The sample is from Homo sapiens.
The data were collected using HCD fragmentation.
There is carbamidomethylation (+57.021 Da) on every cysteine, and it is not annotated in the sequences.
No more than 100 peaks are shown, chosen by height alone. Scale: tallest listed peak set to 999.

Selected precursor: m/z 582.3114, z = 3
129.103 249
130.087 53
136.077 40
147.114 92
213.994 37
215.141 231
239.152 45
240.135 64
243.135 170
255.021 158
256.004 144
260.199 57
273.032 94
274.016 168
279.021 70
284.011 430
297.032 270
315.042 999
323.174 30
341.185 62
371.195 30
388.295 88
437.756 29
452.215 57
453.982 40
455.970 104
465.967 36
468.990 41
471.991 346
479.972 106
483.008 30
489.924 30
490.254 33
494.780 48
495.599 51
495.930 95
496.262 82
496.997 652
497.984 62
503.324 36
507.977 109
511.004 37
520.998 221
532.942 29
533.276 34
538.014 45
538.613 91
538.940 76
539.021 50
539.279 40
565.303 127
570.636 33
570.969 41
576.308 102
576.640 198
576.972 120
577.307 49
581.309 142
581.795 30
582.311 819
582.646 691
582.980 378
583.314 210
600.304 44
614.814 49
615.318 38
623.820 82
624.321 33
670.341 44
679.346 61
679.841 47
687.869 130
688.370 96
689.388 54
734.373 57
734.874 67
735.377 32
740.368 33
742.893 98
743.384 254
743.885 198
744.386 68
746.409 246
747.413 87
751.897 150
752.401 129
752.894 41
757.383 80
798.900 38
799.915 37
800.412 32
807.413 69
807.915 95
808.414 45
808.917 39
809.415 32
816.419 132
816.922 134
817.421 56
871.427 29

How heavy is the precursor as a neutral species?
Take the m/z, subtract 1.00728, multiply what remains by 3, and you get 1743.912 Da.

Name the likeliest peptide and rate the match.
1. IEQKEENKGGEDKLK (99%)

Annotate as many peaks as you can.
[(582.311, "p^3"), (582.646, "p^3 iso1"), (582.980, "p^3 iso2"), (743.384, "y13-NH3^2"), (129.103, "y1-H2O"), (746.409, "y7"), (215.141, "a2"), (583.314, "p^3 iso3"), (743.885, "y13-NH3^2 iso1"), (576.640, "p-NH3^3"), (243.135, "b2"), (751.897, "y13^2"), (816.922, "y14^2 iso1"), (816.419, "y14^2"), (687.869, "y12^2"), (752.401, "y13^2 iso1"), (576.972, "p-NH3^3 iso1"), (576.308, "p-H2O^3"), (742.893, "y13-H2O^2"), (688.370, "y12^2 iso1"), (807.915, "y14-NH3^2"), (147.114, "y1"), (388.295, "y3"), (747.413, "y7 iso1"), (623.820, "y11^2"), (757.383, "b6"), (807.413, "y14-H2O^2"), (744.386, "y13-NH3^2 iso2"), (260.199, "y2"), (817.421, "y14^2 iso2"), (689.388, "y6"), (130.087, "y1-NH3"), (614.814, "y11-H2O^2"), (577.307, "p-NH3^3 iso2"), (494.780, "y9^2"), (808.414, "y14-NH3^2 iso1"), (808.917, "y14-NH3^2 iso2"), (615.318, "y11-H2O^2 iso1"), (799.915, "b14^2"), (503.324, "y4"), (624.321, "y11^2 iso1"), (800.412, "b14^2 iso1"), (809.415, "y14-NH3^2 iso3"), (371.195, "b3"), (437.756, "y8^2"), (871.427, "b7")]

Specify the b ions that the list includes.
b2, b3, b6, b7 and b14.

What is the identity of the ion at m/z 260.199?
Identity of m/z 260.199: y2 - the last 2 residues (LK), charge 1+.

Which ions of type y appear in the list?
y1, y2, y3, y4, y6, y7, y8, y9, y11, y12, y13 and y14.

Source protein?
14-3-3 protein epsilon (YWHAE, P62258), residues 66 to 80.